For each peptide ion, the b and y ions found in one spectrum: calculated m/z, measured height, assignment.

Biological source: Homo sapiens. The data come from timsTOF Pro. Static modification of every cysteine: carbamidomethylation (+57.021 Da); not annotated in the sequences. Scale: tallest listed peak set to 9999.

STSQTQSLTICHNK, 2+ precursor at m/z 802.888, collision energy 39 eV
(261.16,3737) y2
(398.21,2627) y3
(404.18,3940) b4
(505.23,6869) b5
(558.25,9999) y4
(633.28,3635) b6
(671.33,5351) y5
(720.32,1111) b7
(772.38,2424) y6
(833.40,3332) b8
(885.46,4748) y7
(972.49,5756) y8
(1100.55,3132) y9
(1201.60,5253) y10
(1344.62,1010) b12

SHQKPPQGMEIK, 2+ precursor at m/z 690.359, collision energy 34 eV
(225.10,6664) b2
(260.20,5522) y2
(353.16,9999) b3
(481.25,8852) b4
(578.30,5937) b5
(802.41,3957) y7
(803.42,4895) b7
(899.47,7397) y8
(991.48,2084) b9
(1027.56,3437) y9
(1120.52,1042) b10
(1155.62,5414) y10
(1233.60,6039) b11

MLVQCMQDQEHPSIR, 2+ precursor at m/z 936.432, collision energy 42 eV
(245.13,976) b2
(288.20,1187) y2
(344.20,554) b3
(375.24,2374) y3
(472.26,2798) b4
(472.29,9999) y4
(609.35,5092) y5
(632.29,1715) b5
(738.39,2163) y6
(763.33,1055) b6
(866.45,3139) y7
(891.39,1003) b7
(981.47,1214) y8
(1006.42,264) b8
(1109.53,1081) y9
(1240.57,1319) y10
(1263.52,1187) b10
(1400.58,1556) b11
(1400.60,1477) y11
(1528.66,1794) y12
(1627.73,290) y13
(1697.74,554) b14

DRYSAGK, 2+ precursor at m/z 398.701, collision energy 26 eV
(272.14,4113) b2
(275.17,4516) y3
(362.20,4355) y4
(435.20,4436) b3
(522.23,9999) b4
(525.27,3305) y5
(593.27,5566) b5
(650.29,5566) b6

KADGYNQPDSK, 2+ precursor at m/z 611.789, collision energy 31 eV
(234.14,9574) y2
(315.17,9999) b3
(349.17,3239) y3
(446.22,3520) y4
(535.25,8730) b5
(574.28,5912) y5
(649.29,1409) b6
(688.33,3942) y6
(777.35,2956) b7
(851.39,1549) y7
(874.41,4084) b8
(989.43,3381) b9
(1023.44,1549) y9
(1076.46,4226) b10
(1094.47,1549) y10

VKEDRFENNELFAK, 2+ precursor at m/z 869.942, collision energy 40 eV
(218.15,1142) y2
(365.22,2761) y3
(472.24,9999) b4
(478.30,5903) y4
(607.34,3047) y5
(628.34,3903) b5
(835.43,3332) y7
(904.45,6381) b7
(1018.50,1047) b8
(1261.58,4284) b10
(1267.64,2571) y10

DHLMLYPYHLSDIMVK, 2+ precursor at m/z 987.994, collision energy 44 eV
(246.18,4528) y2
(253.09,6039) b2
(366.18,8398) b3
(377.22,2829) y3
(490.31,6318) y4
(497.22,6132) b4
(610.30,9999) b5
(692.36,1037) y6
(773.37,1415) b6
(805.45,4150) y7
(870.42,4433) b7
(942.51,1226) y8
(1033.48,1037) b8
(1105.57,944) y9
(1202.62,5566) y10
(1365.69,3020) y11
(1478.77,1321) y12

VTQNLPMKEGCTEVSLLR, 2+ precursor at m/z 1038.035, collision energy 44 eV
(288.20,5395) y2
(401.29,2810) y3
(443.22,6293) b4
(488.32,4045) y4
(556.31,9999) b5
(587.39,2472) y5
(784.40,4831) b7
(912.50,1124) b8
(1034.53,5395) y9
(1041.54,2472) b9
(1163.57,4943) y10
(1519.76,2359) y13

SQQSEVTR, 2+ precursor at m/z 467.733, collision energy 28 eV
(216.10,3940) b2
(276.17,1678) y2
(344.16,2700) b3
(375.24,5073) y3
(431.19,2263) b4
(504.28,1715) y4
(591.31,9999) y5
(719.37,5912) y6
(760.35,2116) b7

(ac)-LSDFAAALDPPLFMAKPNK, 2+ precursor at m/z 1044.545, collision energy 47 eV
(261.16,5170) y2
(358.16,4482) b3
(358.21,7123) y3
(576.27,5746) b5
(718.34,5517) b7
(1043.50,9999) b10
(1045.59,2644) y9